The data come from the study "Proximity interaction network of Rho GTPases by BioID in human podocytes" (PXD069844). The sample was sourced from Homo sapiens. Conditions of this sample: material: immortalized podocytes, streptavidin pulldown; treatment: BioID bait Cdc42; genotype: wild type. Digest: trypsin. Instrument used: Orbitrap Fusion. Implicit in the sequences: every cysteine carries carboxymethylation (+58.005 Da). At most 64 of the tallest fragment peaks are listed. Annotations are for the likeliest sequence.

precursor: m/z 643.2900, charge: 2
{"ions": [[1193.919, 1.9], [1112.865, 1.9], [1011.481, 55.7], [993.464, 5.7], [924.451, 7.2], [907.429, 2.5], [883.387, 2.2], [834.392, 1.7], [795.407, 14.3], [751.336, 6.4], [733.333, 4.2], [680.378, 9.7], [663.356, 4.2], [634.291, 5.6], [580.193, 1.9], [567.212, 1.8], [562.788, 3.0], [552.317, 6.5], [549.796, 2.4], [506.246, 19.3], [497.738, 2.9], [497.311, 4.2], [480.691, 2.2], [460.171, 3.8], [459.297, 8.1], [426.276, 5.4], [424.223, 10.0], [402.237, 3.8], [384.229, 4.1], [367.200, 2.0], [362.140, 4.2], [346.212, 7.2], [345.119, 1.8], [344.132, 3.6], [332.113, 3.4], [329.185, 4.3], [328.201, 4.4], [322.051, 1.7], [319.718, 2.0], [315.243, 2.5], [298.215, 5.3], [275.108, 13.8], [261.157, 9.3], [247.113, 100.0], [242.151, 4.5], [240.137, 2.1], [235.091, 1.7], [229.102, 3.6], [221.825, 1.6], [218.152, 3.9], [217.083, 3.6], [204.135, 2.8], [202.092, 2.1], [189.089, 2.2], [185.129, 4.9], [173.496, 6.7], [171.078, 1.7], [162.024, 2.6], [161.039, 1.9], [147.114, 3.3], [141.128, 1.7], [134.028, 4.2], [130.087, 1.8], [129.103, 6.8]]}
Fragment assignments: y1 +K = 147.114 | y2 +G = 204.135 | y3 +G = 261.157 | y4 +Y = 424.223 | y5 +K = 552.317 | y6 +Q = 680.378 | y7 +D = 795.407 | y8 +E = 924.451 | y9 +S = 1011.481 | y9++ = 506.246 | y10++ +I = 562.788 | b2 +CI = 275.108 | b3 +S = 362.140 | y1-H2O = 129.103 | y1-NH3 = 130.087 | y6-NH3 = 663.356 | y8-NH3 = 907.429 | y9-H2O = 993.464 | b3-H2O = 344.132 | a1 = 134.028 | a2 = 247.113 | precursor-H2O++ = 634.291 | internal SE-CO = 189.089 | internal SE = 217.083 | internal SED = 332.113 | internal SEDQ = 460.171
Putative peptide: CISEDQKYGGK, very strong, 99%
Elemental formula: C53H84N14O21S | Intensity explained: 71% | Cleavages seen: 10 of 10 | Protein: Cell growth-regulating nucleolar protein (LYAR, Q9NX58) | Organism: Homo sapiens | Stretches of unproven order: none